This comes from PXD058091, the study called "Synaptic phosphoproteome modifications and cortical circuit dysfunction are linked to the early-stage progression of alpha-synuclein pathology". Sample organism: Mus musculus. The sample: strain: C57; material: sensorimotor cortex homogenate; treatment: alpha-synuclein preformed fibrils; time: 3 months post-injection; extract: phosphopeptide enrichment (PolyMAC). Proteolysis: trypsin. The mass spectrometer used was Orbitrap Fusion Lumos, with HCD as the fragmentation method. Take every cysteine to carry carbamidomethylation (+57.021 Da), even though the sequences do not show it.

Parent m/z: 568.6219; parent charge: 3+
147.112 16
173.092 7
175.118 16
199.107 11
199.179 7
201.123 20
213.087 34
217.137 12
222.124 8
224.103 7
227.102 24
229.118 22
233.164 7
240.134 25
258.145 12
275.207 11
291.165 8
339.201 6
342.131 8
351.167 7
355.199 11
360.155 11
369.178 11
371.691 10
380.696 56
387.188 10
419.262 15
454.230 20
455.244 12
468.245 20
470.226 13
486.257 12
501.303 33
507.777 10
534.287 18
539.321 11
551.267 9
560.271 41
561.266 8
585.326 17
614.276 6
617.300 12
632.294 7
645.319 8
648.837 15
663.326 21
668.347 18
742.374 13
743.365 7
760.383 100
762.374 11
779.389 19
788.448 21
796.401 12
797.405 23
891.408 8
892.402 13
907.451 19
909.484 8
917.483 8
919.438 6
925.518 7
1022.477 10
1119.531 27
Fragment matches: 147.112 (y1 +K) | 291.165 (y3 +GS) | 419.262 (y4 +K) | 534.287 (y5 +D) | 663.326 (y6 +E) | 760.383 (y7 +P) | 380.696 (y7++) | 907.451 (y8 +F) | 454.230 (y8++) | 1022.477 (y9 +D) | 1119.531 (y10 +P) | 560.271 (y10++) | 258.145 (b2 +EK) | 387.188 (b3 +E) | 486.257 (b4 +V) | 585.326 (b5 +V) | 797.405 (b7 +PD) | 645.319 (y6-H2O) | 742.374 (y7-H2O) | 743.365 (y7-NH3) | 371.691 (y7-H2O++) | 551.267 (y10-H2O++) | 240.134 (b2-H2O) | 369.178 (b3-H2O) | 468.245 (b4-H2O) | 199.107 (int PE-CO) | 201.123 (int EV-CO) | 213.087 (int PD) | 227.102 (int PE) | 229.118 (int EV) | 342.131 (int PED) | 360.155 (int PDF) | 470.226 (int PEDK) | 614.276 (int PEDKGS)
Peptide matches:
1. EKEVVPDFPEDKGSK [0.99]
PTMs: none
Chemical formula: C75H118N18O27
Monoisotopic mass: 1702.8414 Da
Error: +1.5 ppm
Share of listed intensity explained: 67%
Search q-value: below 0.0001
Measured neutral mass: 1702.844 Da
Stretches of unproven order: E1-K2, G13-S14